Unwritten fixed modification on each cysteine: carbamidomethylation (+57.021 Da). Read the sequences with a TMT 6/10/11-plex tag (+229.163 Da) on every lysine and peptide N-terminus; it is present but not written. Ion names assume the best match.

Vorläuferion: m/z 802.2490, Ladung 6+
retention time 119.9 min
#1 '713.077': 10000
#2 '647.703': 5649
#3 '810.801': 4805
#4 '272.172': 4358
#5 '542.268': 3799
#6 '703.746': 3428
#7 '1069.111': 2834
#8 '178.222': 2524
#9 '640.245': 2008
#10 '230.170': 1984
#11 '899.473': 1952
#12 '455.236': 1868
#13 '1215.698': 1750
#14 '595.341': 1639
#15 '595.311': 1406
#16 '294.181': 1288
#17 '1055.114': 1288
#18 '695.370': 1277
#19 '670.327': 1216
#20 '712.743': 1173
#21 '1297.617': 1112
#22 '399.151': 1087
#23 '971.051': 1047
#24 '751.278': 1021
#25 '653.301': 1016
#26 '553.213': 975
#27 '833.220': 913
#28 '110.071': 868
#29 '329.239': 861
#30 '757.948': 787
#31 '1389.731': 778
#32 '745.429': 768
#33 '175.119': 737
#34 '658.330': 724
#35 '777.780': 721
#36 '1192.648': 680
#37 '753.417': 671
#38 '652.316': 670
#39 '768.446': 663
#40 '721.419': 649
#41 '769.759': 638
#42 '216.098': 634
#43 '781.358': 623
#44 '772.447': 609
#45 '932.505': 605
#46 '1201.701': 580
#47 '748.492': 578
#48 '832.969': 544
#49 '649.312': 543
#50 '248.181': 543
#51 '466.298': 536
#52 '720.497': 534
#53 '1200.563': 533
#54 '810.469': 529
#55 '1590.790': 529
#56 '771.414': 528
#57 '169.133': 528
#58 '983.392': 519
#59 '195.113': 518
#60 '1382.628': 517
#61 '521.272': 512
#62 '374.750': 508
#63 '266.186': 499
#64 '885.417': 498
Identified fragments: y1 +R at 175.119, y2 +P at 272.172, y5 +GGS(+79.97) at 553.213, y6 +S at 640.245, y9 +SQQ at 983.392, b1 +V at 329.239, b2 +H at 466.298, b3 +E at 595.341, b8 2+ at 595.311, b10 +TV at 1389.731, b10 2+ at 695.370, b13 2+ +PPK at 971.051, b13 3+ at 647.703, b15 2+ +PV at 1069.111, b15 3+ at 713.077, b16 3+ +P at 745.429, b17 3+ +P at 777.780, b18 2+ +V at 1215.698, b18 3+ at 810.801, y5-H3PO4 at 455.236, y6-H3PO4 at 542.268, y7-H3PO4 at 670.327, y7-NH3 at 751.278, y9-H3PO4 at 885.417, y14-H3PO4 at 1382.628, internal PP at 195.113, internal SQ at 216.098, internal VPP at 294.181, internal PEGD at 399.151, internal PPPTQ at 521.272, internal PPPTQH at 658.330, internal PPKPV at 748.492, immonium H at 110.071, tag ion at 230.170
Peptide call: VHEPPREDTVPPKPVPPVPPPTQHLQPEGDVSQQSGGS(+79.97)PR, good
Modified residues: phosphorylation on S38; Error: +0.3 ppm; Protein match: Nuclear receptor corepressor 2 (Ncor2, Q9WU42); Protein positions: 979-1018; Organism: Mus musculus; Precursor neutral mass: 4807.450 Da

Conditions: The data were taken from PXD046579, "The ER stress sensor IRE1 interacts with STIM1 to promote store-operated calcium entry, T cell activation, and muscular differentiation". The material is from Mus musculus. Conditions of this sample: strain: mouse embryonic fibroblasts; material: cells; medium: 25 mM glucose medium; extract: Fe-NTA phosphopeptide enrichment; mixed genotypes: IRE1 knockout and IRE1 knockout with IRE1-HA re-expression. The digesting enzyme was trypsin. Fragmentation: HCD; instrument: Orbitrap Fusion Lumos.